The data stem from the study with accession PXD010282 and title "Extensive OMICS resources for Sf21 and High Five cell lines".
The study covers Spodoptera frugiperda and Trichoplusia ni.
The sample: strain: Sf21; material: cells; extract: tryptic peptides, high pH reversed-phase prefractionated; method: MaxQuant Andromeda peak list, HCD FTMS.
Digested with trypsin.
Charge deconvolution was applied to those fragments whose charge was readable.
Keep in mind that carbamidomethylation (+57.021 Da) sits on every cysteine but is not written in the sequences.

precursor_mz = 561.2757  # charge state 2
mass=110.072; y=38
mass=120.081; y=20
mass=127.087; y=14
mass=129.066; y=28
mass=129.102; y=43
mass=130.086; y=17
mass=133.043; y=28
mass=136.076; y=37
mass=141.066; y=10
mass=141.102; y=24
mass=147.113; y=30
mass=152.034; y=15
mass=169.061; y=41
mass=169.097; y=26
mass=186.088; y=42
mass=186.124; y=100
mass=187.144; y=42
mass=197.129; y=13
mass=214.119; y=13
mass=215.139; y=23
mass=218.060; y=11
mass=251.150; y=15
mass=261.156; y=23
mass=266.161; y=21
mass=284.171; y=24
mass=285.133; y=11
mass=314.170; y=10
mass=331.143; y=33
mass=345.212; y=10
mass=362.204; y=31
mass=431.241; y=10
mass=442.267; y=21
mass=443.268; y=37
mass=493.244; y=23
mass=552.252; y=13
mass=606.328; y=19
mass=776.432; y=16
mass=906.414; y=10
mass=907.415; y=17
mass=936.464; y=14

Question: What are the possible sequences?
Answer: GQCGLLMTNK 0.99

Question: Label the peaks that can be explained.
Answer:
mz,ion
129.102,y1-H2O
130.086,y1-NH3
133.043,imm. C(cam)
147.113,y1
169.061,b2-NH3
186.088,b2
261.156,y2
331.143,internal-CGL
362.204,y3
493.244,y4
606.328,y5
776.432,y7
936.464,y8

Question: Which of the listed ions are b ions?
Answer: b2.

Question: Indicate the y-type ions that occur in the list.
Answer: y1, y2, y3, y4, y5, y7 and y8.